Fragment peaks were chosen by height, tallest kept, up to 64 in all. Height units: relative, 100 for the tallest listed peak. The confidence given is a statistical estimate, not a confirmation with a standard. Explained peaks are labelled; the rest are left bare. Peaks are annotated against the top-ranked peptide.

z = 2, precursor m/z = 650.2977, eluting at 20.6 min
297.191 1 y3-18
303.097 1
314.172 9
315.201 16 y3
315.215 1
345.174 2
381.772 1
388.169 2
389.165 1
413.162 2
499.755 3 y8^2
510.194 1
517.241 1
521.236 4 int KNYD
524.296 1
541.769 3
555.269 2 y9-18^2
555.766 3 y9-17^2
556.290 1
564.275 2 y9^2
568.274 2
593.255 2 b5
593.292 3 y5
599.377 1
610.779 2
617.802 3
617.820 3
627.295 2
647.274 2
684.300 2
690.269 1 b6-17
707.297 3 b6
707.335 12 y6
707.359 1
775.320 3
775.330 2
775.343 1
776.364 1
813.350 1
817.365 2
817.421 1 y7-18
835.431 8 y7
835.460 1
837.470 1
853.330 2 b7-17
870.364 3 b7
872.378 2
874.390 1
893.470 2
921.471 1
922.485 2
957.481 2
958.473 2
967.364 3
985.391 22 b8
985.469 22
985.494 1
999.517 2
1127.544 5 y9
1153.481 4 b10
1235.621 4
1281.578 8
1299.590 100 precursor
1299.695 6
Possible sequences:
#1 GDEYKNYDPAK [near certain]
Theoretical neutral mass: 1298.5779 Da
Mass error: +2.3 ppm
Neutral mass: 1298.581 Da

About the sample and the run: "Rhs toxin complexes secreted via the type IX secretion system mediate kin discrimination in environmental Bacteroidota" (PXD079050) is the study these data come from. The sample originates from Chryseobacterium nematophagum. Digestion was done with trypsin. Acquisition was done on timsTOF HT.